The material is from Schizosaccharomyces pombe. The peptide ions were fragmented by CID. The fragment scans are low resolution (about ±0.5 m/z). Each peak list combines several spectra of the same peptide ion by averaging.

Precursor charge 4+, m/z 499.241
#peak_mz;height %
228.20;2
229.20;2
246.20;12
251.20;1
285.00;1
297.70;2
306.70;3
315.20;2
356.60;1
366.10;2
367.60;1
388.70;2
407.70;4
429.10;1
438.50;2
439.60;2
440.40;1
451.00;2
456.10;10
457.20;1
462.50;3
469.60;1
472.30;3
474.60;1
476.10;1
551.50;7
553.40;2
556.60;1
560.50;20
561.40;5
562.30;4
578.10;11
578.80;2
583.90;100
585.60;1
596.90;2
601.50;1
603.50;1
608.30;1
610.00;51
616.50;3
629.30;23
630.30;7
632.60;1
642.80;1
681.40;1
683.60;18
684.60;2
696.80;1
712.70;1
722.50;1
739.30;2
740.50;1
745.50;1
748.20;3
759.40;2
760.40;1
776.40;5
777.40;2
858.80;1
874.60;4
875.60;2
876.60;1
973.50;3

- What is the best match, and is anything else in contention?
  HM(ox)TNEFVEIHHLEDVK, 99%

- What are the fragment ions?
  * 228.20 = y2-H2O
* 246.20 = y2
* 315.20 = b5++
* 388.70 = b6++
* 438.50 = b7++
* 456.10 = y11+++
* 560.50 = y9++
* 583.90 = b14+++
* 610.00 = y10++
* 629.30 = b5
* 630.30 = b5 iso1
* 683.60 = y11++
* 759.40 = b6-NH3
* 776.40 = b6
* 777.40 = b6 iso1

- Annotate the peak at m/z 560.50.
  Ion: y9++. m/z: 560.50. Corresponds to the last 9 residues (EIHHLEDVK), charge 2+.

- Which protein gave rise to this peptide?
  Putative hydroxymethylpyrimidine/phosphomethylpyrimidine kinase 1 (SPBP8B7.17c, O94265), residues 148 to 163.

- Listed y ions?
  y2, y9, y10 and y11.